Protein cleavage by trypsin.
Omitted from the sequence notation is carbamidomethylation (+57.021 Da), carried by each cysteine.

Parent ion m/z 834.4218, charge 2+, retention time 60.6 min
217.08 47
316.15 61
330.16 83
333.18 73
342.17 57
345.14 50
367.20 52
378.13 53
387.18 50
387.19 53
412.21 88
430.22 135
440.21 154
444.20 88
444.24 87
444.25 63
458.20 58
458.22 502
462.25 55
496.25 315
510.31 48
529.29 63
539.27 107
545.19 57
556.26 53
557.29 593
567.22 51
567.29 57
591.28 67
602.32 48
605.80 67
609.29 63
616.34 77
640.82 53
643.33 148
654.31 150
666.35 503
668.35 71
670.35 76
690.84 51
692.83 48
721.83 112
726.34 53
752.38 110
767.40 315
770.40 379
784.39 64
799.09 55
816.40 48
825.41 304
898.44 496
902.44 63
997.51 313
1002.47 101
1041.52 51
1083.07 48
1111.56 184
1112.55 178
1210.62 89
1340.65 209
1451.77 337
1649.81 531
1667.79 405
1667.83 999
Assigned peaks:
- parent+, 1667.83
- b(6)+, 557.29
- y(6)+, 666.35
- b(5)+, 458.22
- y(8)+, 898.44
- b(8)+, 770.40
- y(14)+, 1451.77
- y(7)+, 767.40
- y(4)+, 496.25
- y(9)+, 997.51
- parent-H2O++, 825.41
- y(10)+, 1111.56
- b(5)-H2O+, 440.21
- b(7)-NH3+, 654.31
- b(8)-H2O+, 752.38
- b(6)-H2O+, 539.27
- b(10)+, 1002.47
- y(11)+, 1210.62
- b(3)+, 330.16
- y(3)+, 333.18
- y(11)++, 605.80
- a(6)+, 529.29
- b(4)+, 387.19
- b(11)-H2O+, 1041.52
- b(2)+, 217.08
Sequence: SELGAVNVMTGIYTGR 99%
Formula: C71H118N20O24S
Calculated mass: 1666.8349 Da
Intensity explained: 64%
Cleavages seen: 11 of 15
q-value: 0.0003
Neutral mass: 1666.829 Da
Order not fixed by the main ion series: S1-E2, G11-I12, T14-R16